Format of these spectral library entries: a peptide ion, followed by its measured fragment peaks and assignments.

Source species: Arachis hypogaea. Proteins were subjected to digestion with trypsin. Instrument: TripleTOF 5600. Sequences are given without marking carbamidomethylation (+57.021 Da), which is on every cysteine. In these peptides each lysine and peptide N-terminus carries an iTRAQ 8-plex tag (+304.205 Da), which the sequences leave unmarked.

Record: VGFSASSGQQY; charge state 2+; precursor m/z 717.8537
101.069 <83> Imm-Q
129.064 <111>
136.075 <198> Imm-Y
141.093 <91>
143.100 <110>
145.058 <82>
145.106 <115>
147.108 <95>
162.088 <89>
165.054 <83>
182.080 <264> y1
186.085 <293> internal GQ
201.181 <166>
219.191 <114>
240.098 <231>
247.106 <245>
257.124 <99> internal QQ
273.121 <177> internal SGQ
292.129 <650> y2-H2O
293.112 <640> y2-NH3
297.121 <206>
305.210 <264> intact tag
310.135 <200> y2
310.148 <171>
360.154 <114>
376.291 <100> a1
384.153 <94>
404.147 <113>
404.280 <1000> b1
421.178 <83> y3-NH3
461.171 <76>
461.302 <343> b2
580.369 <169> a3
580.388 <91>
608.372 <623> b3
677.390 <98> b4-H2O
677.398 <256>
695.377 <75>
695.408 <369> b4
738.457 <81>
748.415 <117>
748.426 <107> b5-H2O
748.439 <174>
766.405 <92>
766.445 <822> b5
835.445 <96>
835.470 <180> b6-H2O
853.454 <210>
853.490 <382>
854.476 <109>
922.494 <243> b7-H2O
940.500 <240> b7
940.533 <116>
979.521 <102> b8-H2O
997.507 <144> b8
997.546 <243>
1014.554 <141>
1014.589 <85>
1097.575 <77>
1097.605 <113>
1125.570 <352> b9
1125.605 <391>
1125.644 <161>
1253.652 <183> b10
Confidence: 0.99

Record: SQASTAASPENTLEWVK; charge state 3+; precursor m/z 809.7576
141.092 <85>
143.098 <115>
145.102 <131>
147.108 <112>
159.089 <167> Imm-W
163.108 <78>
165.116 <82>
199.105 <127> internal PE-CO
201.180 <365>
203.182 <129>
205.187 <73>
216.098 <140> internal NT
219.191 <312>
221.192 <109>
223.196 <76>
227.102 <276> internal PE
305.208 <146>
341.142 <198> internal PEN
341.159 <88>
373.217 <99>
392.229 <99>
392.248 <111> b1
424.185 <262>
442.197 <152>
451.320 <1000> y1
452.336 <72>
502.288 <69> b2-H2O
520.301 <311> b2
550.380 <449> y2
550.403 <102>
591.334 <71>
591.341 <336> b3
591.362 <69>
660.370 <93> b4-H2O
678.356 <154>
678.387 <127>
725.362 <140>
736.464 <320> y3
736.494 <182>
743.393 <118>
761.369 <63>
761.397 <68>
761.410 <292> b5-H2O
779.427 <244> b5
832.444 <137>
832.447 <113> b6-H2O
850.430 <79>
850.455 <271> b6
850.482 <240>
865.502 <201> y4
865.537 <156>
921.484 <380> b7
921.516 <346>
921.544 <75>
978.587 <84> y5
978.608 <81>
990.499 <196>
990.530 <254> b8-H2O
990.554 <101>
1008.529 <661> b8
1008.567 <192>
1009.511 <83> y16-H2O++
1234.636 <65> b10
1431.700 <93> b12-H2O
Confidence: 0.99